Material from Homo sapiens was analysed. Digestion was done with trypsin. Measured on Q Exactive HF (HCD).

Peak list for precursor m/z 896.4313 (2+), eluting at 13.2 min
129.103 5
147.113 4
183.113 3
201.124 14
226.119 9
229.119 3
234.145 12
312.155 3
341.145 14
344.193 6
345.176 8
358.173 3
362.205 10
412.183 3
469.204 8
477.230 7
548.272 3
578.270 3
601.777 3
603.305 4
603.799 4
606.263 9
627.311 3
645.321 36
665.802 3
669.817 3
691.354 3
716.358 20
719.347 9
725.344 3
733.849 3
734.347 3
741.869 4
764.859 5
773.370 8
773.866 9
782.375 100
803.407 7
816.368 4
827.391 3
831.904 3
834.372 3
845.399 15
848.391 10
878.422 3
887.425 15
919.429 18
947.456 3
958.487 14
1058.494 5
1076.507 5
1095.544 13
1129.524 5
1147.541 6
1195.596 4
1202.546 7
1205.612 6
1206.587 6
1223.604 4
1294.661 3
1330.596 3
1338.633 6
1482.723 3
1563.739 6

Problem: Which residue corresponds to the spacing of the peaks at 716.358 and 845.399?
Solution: Delta = 129.041; match: glutamate (E) (residue mass 129.043).

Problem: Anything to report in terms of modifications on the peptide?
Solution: Negative.

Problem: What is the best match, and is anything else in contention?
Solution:
1) EVPQDQHLEAPADQSK	99%

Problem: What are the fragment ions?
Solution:
y1-H2O: 129.103
y1: 147.113
a2: 201.124
PQ internal: 226.119
b2: 229.119
y2: 234.145
PQD internal: 341.145
y3-H2O: 344.193
y3-NH3: 345.176
y3: 362.205
PADQ internal: 412.183
PQDQ internal: 469.204
y4: 477.230
y5: 548.272
y11-H2O++: 603.305
PQDQH internal: 606.263
y6-H2O: 627.311
y6: 645.321
y12++: 669.817
y7: 716.358
PQDQHL internal: 719.347
y13++: 733.849
y13++ isotope: 734.347
y14-H2O++: 773.370
y14-NH3++: 773.866
y14++: 782.375
b7-H2O: 816.368
y8-H2O: 827.391
y15++: 831.904
b7: 834.372
y8: 845.399
prec-H2O++: 887.425
b8: 947.456
y9: 958.487
b9-H2O: 1058.494
b9: 1076.507
y10: 1095.544
b10-H2O: 1129.524
b10: 1147.541
y11-NH3: 1206.587
y11: 1223.604
y12: 1338.633
y14: 1563.739

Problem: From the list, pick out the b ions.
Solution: b2, b7, b8, b9 and b10.

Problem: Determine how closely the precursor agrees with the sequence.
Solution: We calculate m/z 896.4290, so the error is +2.5 ppm.

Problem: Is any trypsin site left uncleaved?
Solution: No site was missed.

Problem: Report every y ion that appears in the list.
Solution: y1, y2, y3, y4, y5, y6, y7, y8, y9, y10, y11, y12, y13, y14 and y15.